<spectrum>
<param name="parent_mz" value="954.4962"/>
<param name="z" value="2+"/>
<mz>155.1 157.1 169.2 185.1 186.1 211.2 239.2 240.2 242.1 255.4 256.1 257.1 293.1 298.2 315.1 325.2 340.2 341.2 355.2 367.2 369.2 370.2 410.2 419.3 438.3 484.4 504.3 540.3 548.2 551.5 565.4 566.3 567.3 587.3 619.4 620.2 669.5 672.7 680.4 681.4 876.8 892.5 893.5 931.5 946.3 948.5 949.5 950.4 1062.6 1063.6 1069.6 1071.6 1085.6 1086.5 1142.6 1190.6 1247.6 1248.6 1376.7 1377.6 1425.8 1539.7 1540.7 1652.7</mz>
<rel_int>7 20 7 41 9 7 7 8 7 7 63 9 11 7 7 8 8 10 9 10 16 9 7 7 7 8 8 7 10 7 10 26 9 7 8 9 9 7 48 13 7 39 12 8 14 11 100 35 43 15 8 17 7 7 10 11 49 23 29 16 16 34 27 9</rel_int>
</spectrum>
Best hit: ALAIYEGQLGPDNPNVAR(+10.01)
Reliability: 0.99
Mods: a heavy SILAC label on R18; Elemental formula: C77[13C]6H132N20[15N]4O27; Theoretical neutral mass: 1906.9776 Da; Precursor error: +0.1 ppm; Matched intensity: 71%; Backbone bonds with an ion: 10 of 17; From protein: Kinesin light chain 4 (KLC4, Q9NSK0); Protein's organism: Homo sapiens; Neutral mass: 1906.978 Da
Fragment annotation:
m/z 157.1: a2
m/z 185.1: y1 or b2
m/z 256.1: y2 or b3
m/z 341.2: a4
m/z 355.2: y3
m/z 369.2: b4
m/z 504.3: a5
m/z 548.2: y5-18
m/z 566.3: y5
m/z 567.3: y5 13C
m/z 680.4: y6
m/z 681.4: y6 13C
m/z 892.5: y8
m/z 893.5: y8 13C
m/z 946.3: parent-17(2+)
m/z 949.5: y9
m/z 950.4: y9 13C
m/z 1062.6: y10
m/z 1063.6: y10 13C
m/z 1085.6: a11
m/z 1190.6: y11
m/z 1247.6: y12
m/z 1248.6: y12 13C
m/z 1376.7: y13
m/z 1377.6: y13 13C
m/z 1539.7: y14
m/z 1540.7: y14 13C
m/z 1652.7: y15 or b16

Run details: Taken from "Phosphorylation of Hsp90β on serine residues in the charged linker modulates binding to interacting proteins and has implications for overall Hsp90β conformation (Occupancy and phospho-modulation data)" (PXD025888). Source species: Homo sapiens. MS/MS acquired on Orbitrap Fusion. Low-resolution MS/MS; allow 0.5 m/z on fragment masses.